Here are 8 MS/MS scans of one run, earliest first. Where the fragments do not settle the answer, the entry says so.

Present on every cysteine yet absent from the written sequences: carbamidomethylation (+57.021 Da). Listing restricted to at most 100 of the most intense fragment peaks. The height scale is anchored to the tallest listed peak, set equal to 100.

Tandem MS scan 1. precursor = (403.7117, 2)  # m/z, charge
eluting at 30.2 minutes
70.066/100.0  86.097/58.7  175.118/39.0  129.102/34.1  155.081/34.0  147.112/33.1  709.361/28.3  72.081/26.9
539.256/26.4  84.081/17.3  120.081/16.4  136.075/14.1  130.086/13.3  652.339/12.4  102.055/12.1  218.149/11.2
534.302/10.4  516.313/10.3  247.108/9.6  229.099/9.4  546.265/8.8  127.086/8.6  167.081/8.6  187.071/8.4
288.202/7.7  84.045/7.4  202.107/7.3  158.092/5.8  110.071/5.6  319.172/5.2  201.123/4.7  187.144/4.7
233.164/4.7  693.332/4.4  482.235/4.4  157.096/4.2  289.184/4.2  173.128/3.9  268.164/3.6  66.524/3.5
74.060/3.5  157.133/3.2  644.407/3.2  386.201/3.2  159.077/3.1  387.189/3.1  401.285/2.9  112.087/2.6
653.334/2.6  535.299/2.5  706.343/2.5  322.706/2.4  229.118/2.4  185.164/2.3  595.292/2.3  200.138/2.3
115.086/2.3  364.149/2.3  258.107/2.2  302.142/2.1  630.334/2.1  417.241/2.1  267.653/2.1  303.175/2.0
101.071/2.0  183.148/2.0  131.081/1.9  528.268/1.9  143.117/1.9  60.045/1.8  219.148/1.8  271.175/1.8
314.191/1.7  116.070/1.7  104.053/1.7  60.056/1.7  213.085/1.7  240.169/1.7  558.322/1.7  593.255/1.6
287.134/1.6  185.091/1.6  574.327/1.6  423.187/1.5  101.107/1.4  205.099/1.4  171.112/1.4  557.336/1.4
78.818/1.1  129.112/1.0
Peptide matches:
* PGLGYGSR (0.99)
Annotation:
60.05 imm S
70.07 imm P
86.10 imm L/I
112.09 imm R-17
127.09 a2
129.11 imm R
136.08 imm Y
143.12 int GL-28
155.08 b2
158.09 y1-17
171.11 int GL
175.12 y1
240.17 a3
268.16 b3
302.14 y3-17
319.17 y3
482.24 y4
539.26 y5
652.34 y6
709.36 y7

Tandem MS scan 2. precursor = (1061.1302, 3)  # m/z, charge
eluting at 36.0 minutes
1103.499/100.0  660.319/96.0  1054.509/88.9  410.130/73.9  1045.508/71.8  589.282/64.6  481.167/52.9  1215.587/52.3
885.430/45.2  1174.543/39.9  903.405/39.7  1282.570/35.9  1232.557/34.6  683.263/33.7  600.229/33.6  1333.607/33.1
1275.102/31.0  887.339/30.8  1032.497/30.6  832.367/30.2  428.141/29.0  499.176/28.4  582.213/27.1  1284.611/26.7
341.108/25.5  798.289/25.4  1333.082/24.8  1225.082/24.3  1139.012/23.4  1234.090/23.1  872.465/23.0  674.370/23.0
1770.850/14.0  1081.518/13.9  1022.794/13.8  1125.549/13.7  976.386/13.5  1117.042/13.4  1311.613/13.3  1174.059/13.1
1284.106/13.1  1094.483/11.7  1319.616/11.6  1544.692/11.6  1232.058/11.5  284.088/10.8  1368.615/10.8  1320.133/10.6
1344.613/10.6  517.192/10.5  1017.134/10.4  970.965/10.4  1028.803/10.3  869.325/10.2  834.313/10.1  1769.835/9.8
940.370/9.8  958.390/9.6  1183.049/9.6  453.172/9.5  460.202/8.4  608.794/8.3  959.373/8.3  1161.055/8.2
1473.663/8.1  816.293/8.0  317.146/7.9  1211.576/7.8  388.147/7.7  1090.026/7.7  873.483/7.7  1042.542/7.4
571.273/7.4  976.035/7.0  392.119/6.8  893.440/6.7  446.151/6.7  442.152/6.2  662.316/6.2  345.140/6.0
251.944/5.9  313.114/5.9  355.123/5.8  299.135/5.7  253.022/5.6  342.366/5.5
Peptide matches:
* EGDGSATTDAAPATS(+79.97)PKAEEPSKAGDAPSEEK (0.85)
* EGDGSATTDAAPAT(+79.97)SPKAEEPSKAGDAPSEEK (0.15)
The peaks do not settle the modification site.
Annotation (first sequence):
284.09 b3-18
317.15 int GSAT
341.11 b4-18
428.14 b5-18
446.15 b5
499.18 b6-18
517.19 b6
571.27 y5-18
589.28 y5
600.23 b7-18
660.32 y6
816.29 b9-18
832.37 y8
834.31 b9
885.43 y17^2
887.34 b10-18
903.41 y9
976.39 b11
1054.51 y21-98^2
1090.03 y22-98^2
1094.48 y21-18^2
1103.50 y21^2
1125.55 y23-98^2
1139.01 y22^2
1174.54 y23^2
1183.05 y24-98^2
1215.59 y12
1232.06 y24^2
1282.57 y25^2
1284.11 y26-98^2
1284.61 y26-98^2 iso1
1319.62 y27-98^2
1333.08 y26^2
1344.61 y13
1368.62 y27^2
1473.66 y14
1544.69 y15
1769.84 y17
1770.85 y17 iso1

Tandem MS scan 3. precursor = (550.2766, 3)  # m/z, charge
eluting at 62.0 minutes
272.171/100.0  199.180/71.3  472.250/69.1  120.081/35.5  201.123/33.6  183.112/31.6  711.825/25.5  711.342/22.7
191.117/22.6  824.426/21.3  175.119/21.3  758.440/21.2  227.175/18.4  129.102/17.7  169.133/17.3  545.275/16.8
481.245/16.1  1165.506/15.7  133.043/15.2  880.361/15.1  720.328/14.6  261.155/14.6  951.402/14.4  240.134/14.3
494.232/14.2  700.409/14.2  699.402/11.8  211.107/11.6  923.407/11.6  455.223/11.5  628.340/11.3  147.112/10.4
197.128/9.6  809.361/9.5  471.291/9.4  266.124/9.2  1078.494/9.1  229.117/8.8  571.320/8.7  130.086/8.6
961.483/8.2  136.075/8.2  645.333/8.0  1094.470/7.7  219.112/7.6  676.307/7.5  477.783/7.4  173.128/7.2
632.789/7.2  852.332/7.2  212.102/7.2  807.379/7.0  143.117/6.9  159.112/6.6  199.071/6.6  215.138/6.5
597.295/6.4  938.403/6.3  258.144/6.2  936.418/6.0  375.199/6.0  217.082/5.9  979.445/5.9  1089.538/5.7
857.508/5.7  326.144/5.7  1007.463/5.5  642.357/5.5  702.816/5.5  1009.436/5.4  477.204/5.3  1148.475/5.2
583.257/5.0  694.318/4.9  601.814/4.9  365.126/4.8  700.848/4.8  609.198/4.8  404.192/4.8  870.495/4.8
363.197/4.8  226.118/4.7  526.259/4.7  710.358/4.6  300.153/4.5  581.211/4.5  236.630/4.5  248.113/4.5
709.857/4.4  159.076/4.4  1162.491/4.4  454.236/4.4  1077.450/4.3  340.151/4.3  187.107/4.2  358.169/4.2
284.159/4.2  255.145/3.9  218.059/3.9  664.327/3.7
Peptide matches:
* LIASVADDEAAVPNNK + a sodium ion in place of a proton (+21.982 Da) (site open) (0.90)
Annotation:
129.10 y1-18
130.09 y1-17
147.11 y1
199.18 a2
227.18 b2
236.63 y4^2
240.13 int ASV-18
258.14 int ASV
261.16 y2
326.14 int PNN
358.17 y3-17
375.20 y3
454.24 y4-18
455.22 y4-17
472.25 y4
571.32 y5
583.26 y11^2
632.79 y12^2
642.36 y6
676.31 y13^2
702.82 y14-18^2
711.83 y14^2
807.38 b8
824.43 y8-18
936.42 b9
979.45 y9
1007.46 b10
1077.45 y10-17
1078.49 b11
1094.47 y10
1148.48 y11-17
1165.51 y11

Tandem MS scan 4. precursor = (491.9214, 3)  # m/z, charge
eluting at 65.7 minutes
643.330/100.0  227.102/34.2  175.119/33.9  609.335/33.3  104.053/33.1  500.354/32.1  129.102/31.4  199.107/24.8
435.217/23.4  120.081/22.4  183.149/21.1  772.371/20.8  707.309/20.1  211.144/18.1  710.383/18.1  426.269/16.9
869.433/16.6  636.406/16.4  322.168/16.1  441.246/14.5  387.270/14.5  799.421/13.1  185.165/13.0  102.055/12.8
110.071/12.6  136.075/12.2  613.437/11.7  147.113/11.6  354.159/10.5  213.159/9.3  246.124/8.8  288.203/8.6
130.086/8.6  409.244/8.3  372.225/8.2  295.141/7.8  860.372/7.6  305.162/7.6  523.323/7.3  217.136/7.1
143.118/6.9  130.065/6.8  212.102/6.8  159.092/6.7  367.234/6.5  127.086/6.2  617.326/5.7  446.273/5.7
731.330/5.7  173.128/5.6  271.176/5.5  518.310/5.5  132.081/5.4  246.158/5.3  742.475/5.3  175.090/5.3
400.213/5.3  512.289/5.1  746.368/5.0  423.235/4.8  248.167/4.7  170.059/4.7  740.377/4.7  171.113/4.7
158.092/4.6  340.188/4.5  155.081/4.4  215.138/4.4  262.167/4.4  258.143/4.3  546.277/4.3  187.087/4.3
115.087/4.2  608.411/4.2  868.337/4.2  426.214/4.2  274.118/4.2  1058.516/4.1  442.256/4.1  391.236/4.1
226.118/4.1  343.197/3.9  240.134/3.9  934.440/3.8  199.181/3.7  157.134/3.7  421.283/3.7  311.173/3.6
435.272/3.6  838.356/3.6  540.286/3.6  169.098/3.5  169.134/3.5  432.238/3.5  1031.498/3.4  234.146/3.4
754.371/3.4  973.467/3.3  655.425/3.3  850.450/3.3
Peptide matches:
* VASALPGMENVQEK via the M+1 peak (0.80)
Annotation:
102.06 imm E
104.05 imm M
129.10 y1-18
130.09 y1-17
143.12 a2
147.11 y1
171.11 b2
240.13 b3-18
258.14 b3
311.17 b4-18
617.33 y5
746.37 y6
860.37 y7-17
934.44 y8
1031.50 y9

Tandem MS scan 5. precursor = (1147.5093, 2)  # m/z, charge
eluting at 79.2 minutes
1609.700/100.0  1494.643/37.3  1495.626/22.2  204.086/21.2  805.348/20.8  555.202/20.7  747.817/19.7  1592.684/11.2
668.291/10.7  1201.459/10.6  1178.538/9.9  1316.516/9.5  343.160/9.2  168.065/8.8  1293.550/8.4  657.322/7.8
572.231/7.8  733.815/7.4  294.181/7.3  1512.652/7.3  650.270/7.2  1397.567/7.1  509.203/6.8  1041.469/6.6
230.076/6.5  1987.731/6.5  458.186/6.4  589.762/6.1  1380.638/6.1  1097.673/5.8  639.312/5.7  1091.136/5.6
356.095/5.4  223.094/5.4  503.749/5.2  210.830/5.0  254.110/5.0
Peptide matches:
* LNDN(+0.98)GGLPPVSVDTEESHDSNP (0.85)
Annotation:
230.08 int ND
294.18 int PPV
343.16 b3
458.19 b4
555.20 b6-17
572.23 b6
668.29 b7-17
747.82 y14-18^2
805.35 y15^2
1316.52 y12
1380.64 b14
1397.57 y13-18
1494.64 y14-18
1495.63 y14-17
1512.65 y14
1592.68 y15-17
1609.70 y15

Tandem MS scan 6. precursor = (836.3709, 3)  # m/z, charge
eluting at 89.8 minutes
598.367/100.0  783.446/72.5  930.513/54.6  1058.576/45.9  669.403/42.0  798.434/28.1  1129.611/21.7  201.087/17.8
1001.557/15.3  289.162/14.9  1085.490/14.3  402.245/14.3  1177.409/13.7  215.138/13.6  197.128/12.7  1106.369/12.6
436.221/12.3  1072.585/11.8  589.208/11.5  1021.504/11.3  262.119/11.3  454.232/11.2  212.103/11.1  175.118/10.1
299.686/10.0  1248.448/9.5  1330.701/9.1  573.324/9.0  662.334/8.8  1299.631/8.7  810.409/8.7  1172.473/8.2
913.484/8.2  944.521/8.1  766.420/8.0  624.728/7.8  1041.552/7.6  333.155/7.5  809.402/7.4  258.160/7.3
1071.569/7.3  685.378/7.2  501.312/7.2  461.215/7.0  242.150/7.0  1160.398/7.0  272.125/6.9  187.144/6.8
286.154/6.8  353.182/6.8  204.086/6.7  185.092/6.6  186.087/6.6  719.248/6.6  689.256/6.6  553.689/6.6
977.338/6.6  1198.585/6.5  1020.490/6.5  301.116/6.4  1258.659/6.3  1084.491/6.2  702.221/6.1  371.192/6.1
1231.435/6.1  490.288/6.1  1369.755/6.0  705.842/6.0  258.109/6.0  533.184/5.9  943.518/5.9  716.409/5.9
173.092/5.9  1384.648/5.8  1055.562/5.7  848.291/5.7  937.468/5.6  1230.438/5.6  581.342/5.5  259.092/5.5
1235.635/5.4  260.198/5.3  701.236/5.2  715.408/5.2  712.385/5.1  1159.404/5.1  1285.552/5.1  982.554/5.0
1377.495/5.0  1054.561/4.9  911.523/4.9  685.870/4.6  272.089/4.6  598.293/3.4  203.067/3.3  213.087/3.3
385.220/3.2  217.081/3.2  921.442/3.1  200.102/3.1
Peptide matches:
* SDSENGEEEEAAEAGAFNAPVINR via the M+1 peak (0.99)
Annotation:
173.09 int EA-28
175.12 y1
186.09 int NA
197.13 int PV
200.10 int AGA
201.09 int EA
203.07 b2
217.08 int SE
258.11 int EAG
259.09 int EE
262.12 int FN
272.09 b3-18
272.13 int EAA
289.16 y2
299.69 y5^2
301.12 int ENG
333.16 int AFN
385.22 y3-17
402.25 y3
501.31 y4
533.18 b5
581.34 y5-17
598.37 y5
669.40 y6
701.24 b7-18
702.22 b7-17
719.25 b7
766.42 y7-17
783.45 y7
848.29 b8
913.48 y8-17
930.51 y8
977.34 b9
1001.56 y9
1041.55 y10-17
1058.58 y10
1106.37 b10
1129.61 y11
1159.40 b11-18
1160.40 b11-17
1177.41 b11
1230.44 b12-18
1231.44 b12-17
1248.45 b12
1258.66 y12
1377.50 b13

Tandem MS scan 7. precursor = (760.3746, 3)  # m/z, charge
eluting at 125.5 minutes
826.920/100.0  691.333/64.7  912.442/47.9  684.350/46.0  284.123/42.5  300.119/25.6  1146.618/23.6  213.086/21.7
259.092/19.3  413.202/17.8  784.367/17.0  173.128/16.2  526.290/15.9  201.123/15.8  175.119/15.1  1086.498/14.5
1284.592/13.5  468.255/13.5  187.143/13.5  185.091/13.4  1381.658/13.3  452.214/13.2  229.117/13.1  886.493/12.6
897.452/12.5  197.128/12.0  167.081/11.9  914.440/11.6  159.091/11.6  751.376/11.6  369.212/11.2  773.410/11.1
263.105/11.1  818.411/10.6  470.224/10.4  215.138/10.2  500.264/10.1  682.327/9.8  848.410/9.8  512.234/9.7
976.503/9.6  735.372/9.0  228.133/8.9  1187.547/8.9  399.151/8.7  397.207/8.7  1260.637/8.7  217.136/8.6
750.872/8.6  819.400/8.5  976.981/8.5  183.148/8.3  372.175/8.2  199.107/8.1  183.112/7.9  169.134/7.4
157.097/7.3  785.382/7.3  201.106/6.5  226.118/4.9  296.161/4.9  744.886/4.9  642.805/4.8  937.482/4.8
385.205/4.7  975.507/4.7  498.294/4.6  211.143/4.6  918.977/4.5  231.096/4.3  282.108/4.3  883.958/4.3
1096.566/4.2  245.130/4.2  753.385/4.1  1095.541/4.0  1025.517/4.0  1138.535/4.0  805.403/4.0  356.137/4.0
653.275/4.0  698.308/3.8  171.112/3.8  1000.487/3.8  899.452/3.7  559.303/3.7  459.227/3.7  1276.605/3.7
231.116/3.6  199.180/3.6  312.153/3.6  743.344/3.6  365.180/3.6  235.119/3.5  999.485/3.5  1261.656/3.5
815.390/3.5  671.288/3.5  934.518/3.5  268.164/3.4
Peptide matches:
* EELPSDLLPPTSSPMPSPMPR via the M+1 peak (0.99)
Annotation:
175.12 y1
231.10 a2
259.09 b2
282.11 int PSD-18
296.16 int PPT
300.12 int PSD
372.18 b3
413.20 int LPSD
470.22 int PPTSS
500.26 y4
526.29 int PSDLL
642.81 y12^2
653.28 b6-18
671.29 b6
682.33 y13-18^2
684.35 y6
691.33 y13^2
784.37 b7
815.39 y7
897.45 b8
912.44 y8
976.50 b9-18
999.49 y9
1000.49 y9 iso1
1086.50 y10
1187.55 y11
1284.59 y12
1381.66 y13

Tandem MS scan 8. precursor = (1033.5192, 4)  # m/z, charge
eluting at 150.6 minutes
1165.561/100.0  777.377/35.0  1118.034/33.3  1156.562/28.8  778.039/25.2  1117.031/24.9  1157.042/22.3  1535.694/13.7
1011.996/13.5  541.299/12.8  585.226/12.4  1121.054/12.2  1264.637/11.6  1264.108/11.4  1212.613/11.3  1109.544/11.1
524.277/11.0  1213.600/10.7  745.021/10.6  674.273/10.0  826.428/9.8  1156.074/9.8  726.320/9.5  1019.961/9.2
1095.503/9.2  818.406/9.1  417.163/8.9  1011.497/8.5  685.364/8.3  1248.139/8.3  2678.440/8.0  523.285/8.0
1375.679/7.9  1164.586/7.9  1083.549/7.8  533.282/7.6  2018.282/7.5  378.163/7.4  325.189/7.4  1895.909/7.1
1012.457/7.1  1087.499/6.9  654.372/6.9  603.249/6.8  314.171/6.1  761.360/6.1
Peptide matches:
* EALNIIGDISTSTVSTPVPPPVDDTWLQNTSGHSPTPQR via the M+3 peak (0.60)
Annotation:
314.17 b3
523.29 b5-18
524.28 b5-17
541.30 b5
654.37 b6
685.36 y6
745.02 y20^3
777.38 y21^3
826.43 b8
1117.03 y20^2
1156.56 y21-18^2
1157.04 y21-17^2
1165.56 y21^2

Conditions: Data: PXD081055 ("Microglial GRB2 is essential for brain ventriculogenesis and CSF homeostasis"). The specimen is from Mus musculus. Recorded for this sample: material: whole brain; genotype: wild type (Grb2 fl/fl control). The protein sample was treated with trypsin for digestion. For these measurements the instrument was Q Exactive Plus and fragmentation was done by HCD.